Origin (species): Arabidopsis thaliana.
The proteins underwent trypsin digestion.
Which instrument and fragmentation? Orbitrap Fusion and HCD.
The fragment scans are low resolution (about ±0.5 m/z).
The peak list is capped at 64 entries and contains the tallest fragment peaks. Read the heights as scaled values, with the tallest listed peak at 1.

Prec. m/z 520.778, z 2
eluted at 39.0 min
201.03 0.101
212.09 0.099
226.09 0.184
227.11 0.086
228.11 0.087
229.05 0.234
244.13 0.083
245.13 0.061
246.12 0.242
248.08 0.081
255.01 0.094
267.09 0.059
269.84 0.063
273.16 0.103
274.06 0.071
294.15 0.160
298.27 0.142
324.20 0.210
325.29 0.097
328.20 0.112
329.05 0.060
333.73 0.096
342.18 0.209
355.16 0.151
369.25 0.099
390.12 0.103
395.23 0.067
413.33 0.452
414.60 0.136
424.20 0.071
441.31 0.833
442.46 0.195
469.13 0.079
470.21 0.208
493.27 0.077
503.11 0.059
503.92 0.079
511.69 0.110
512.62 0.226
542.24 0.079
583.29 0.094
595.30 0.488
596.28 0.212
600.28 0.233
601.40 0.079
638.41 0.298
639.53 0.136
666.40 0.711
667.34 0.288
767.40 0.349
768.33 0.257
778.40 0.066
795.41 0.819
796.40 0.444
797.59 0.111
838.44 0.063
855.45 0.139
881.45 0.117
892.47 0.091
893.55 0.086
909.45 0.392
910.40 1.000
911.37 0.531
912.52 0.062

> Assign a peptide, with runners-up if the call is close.
RGNLPGAENL
Chance of being right: 99%

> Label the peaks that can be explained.
441.31 b4 | 795.41 b8 | 666.40 b7 | 595.30 b6 | 796.40 b8 isotope | 909.45 b9 | 638.41 a7 | 667.34 b7 isotope | 246.12 y2 | 600.28 y6 | 596.28 b6 isotope | 442.46 b4 isotope | 881.45 a9 | 328.20 b3 | 511.69 precursor-H2O++ | 583.29 y6-NH3 | 892.47 b9-NH3 | 228.11 y2-H2O | 601.40 y6 isotope | 424.20 b4-NH3 | 778.40 b8-NH3 | 269.84 b5++ | 503.11 y5

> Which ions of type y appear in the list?
y2, y5 and y6.

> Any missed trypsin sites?
1 skipped, after R1.